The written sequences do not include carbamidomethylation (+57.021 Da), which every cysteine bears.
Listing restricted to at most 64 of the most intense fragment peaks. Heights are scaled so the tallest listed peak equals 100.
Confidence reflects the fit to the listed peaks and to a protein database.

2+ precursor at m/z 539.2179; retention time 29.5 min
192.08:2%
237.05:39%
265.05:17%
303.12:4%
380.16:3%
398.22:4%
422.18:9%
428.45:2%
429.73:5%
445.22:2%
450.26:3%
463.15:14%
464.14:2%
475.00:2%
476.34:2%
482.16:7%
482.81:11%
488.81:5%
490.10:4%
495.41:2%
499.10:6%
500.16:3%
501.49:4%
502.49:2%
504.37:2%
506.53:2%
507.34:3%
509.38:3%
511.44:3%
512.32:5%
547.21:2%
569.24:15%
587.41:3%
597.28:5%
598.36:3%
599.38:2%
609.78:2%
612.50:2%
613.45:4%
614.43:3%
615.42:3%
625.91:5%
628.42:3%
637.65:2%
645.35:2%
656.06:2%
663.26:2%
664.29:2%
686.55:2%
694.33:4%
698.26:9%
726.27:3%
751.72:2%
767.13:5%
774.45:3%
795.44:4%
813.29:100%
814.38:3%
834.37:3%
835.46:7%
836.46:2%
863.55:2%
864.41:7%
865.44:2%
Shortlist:
- TYS[+27.9949]EFCSR, probability 80%
- TYSEFCS[+27.9949]R, probability 5%
What each peak is (first sequence):
813.29: y6
237.05: a2
265.05: b2
569.24: y4
698.26: y5
422.18: y3
380.16: b3
814.38: y6 13C

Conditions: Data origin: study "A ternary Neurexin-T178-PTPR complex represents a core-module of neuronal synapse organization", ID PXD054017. The study's record names Mus musculus and Rattus norvegicus. Multi-epitope affinity purifications with many antibodies against synaptic proteins, using solubilized mouse brain membranes, were analysed by label-free MS to map trans-synaptic protein networks; IgG and target-knockout APs serve as negative controls. Knockdown of the tetraspanin T178B in cultured neurons tested its role in the Neurexin-T178-PTPR core module. Sample details: material: brain membrane fraction; genotype: NRX3 knockout; treatment: affinity purification with anti-NRX3; method: Orbitrap Elite, CID top10. The sample was digested using trypsin. Fragmentation mode: CID. The fragment scans are low resolution (about ±0.5 m/z).